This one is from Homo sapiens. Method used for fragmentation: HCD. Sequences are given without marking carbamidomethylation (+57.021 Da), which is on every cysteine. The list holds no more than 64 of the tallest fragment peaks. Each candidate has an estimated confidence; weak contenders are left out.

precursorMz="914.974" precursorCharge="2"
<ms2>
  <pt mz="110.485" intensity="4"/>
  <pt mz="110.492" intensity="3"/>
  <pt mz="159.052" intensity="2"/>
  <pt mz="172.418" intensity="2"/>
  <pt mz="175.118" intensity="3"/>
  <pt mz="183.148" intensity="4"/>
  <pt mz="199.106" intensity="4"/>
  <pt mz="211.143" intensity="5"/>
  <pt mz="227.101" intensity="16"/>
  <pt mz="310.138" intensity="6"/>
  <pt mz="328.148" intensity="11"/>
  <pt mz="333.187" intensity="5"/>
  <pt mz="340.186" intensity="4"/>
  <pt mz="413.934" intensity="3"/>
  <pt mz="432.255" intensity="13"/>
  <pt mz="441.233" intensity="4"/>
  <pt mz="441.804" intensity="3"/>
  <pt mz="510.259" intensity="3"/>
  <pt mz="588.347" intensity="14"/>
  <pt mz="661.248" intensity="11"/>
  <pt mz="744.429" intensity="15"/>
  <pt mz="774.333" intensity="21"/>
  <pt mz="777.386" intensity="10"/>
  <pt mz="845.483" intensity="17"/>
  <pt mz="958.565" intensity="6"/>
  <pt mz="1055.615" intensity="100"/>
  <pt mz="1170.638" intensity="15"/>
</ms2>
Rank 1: LPETSMDPITGVGVVASR
How sure: 99%
Modifications: none
Calculated monoisotopic mass: 1827.9400 Da
Backbone bonds with an ion: 12 of 17
Source protein: Multivesicular body subunit 12B (MVB12B, Q9H7P6)
Species: Homo sapiens
Observed mass: 1827.933 Da
Order taken from the database: L1-P2, S5-M6, G11-V12, G13-V14, A16-S17
Peak annotations: y1 +R 175.118; y3 +AS 333.187; y4 +V 432.255; y6 +GV 588.347; y8 +GV 744.429; y9 +T 845.483; y10 +I 958.565; y11 +P 1055.615; y12 +D 1170.638; b2 +LP 211.143; b3 +E 340.186; b4 +T 441.233; b7 +SMD 774.333; b5-H2O 510.259; a2 183.148; internal PE-CO 199.106; internal PE 227.101; internal PET-H2O 310.138; internal PET 328.148; internal PETSMD 661.248